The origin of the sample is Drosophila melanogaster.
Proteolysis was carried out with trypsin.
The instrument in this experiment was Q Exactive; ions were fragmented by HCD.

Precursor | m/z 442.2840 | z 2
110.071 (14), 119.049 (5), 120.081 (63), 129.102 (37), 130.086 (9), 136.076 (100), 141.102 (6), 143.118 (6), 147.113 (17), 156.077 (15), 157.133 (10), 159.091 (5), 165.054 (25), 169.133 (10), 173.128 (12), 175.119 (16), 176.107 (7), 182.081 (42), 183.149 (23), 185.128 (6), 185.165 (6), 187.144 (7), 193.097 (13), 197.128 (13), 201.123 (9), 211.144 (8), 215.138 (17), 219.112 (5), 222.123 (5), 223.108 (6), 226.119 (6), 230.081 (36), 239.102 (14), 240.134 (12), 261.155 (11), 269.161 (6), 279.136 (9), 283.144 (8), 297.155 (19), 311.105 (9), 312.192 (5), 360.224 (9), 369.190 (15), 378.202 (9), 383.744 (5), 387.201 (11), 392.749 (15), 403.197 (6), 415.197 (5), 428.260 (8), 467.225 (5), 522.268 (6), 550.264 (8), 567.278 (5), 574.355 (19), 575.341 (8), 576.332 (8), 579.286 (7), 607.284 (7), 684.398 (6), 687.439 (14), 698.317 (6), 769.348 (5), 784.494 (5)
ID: VPLTIVNK, high
Modifications: none; Chemical formula: C41H74N10O11; Calculated mass: 882.5539 Da; Explained intensity: 19%; Cleavages seen: 6 of 7; Organism: Drosophila melanogaster; Residues the ladder does not order: T4-I5
Matched peaks:
110.071 14 n/a
119.049 5 n/a
120.081 63 n/a
129.102 37 y1-H2O
130.086 9 y1-NH3
136.076 100 n/a
141.102 6 n/a
143.118 6 n/a
147.113 17 y1
156.077 15 n/a
157.133 10 n/a
159.091 5 n/a
165.054 25 n/a
169.133 10 a2
173.128 12 n/a
175.119 16 n/a
176.107 7 n/a
182.081 42 n/a
183.149 23 n/a
185.128 6 n/a
185.165 6 n/a
187.144 7 n/a
193.097 13 n/a
197.128 13 b2
201.123 9 n/a
211.144 8 n/a
215.138 17 n/a
219.112 5 n/a
222.123 5 n/a
223.108 6 n/a
226.119 6 n/a
230.081 36 n/a
239.102 14 n/a
240.134 12 n/a
261.155 11 y2
269.161 6 n/a
279.136 9 n/a
283.144 8 n/a
297.155 19 n/a
311.105 9 n/a
312.192 5 n/a
360.224 9 y3
369.190 15 n/a
378.202 9 n/a
383.744 5 y7-H2O++
387.201 11 n/a
392.749 15 y7++
403.197 6 n/a
415.197 5 n/a
428.260 8 n/a
467.225 5 n/a
522.268 6 n/a
550.264 8 n/a
567.278 5 n/a
574.355 19 y5
575.341 8 n/a
576.332 8 n/a
579.286 7 n/a
607.284 7 n/a
684.398 6 n/a
687.439 14 y6
698.317 6 n/a
769.348 5 n/a
784.494 5 y7